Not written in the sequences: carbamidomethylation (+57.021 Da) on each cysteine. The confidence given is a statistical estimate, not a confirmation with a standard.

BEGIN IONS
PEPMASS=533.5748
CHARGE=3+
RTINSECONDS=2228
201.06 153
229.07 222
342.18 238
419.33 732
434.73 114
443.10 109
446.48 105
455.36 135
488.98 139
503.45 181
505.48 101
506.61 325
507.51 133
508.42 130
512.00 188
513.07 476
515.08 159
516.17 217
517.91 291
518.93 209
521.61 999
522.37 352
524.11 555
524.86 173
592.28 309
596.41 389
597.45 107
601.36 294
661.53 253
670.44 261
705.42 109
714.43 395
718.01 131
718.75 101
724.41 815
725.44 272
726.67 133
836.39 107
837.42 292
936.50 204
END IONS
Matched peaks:
601.36 → y5
714.43 → y6
515.08 → y9 2+
443.10 → b7 2+
661.53 → b11-H2O 2+
718.01 → b12-H2O 2+
670.44 → b11 2+ or y11-H2O 2+
Peptide call: QIM[Oxidation]ENAEINNIIK + an iron(III) ion in place of three protons (+52.911 Da) (site open), 0.35

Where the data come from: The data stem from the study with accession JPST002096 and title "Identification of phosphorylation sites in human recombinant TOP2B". Sample origin: Homo sapiens. In vitro kinase assay, SDS-PAGE, TOP2B band excised; in-gel reduction (TCEP), alkylation (iodoacetamide), trypsin digestion; nano C18 LC, 60 min gradient; LTQ-Orbitrap Velos Pro, positive mode, top-10 data-dependent CID; Mascot phosphosite search. The protease used was trypsin. Ion dissociation was performed by CID. Fragment m/z values are accurate only to about 0.5.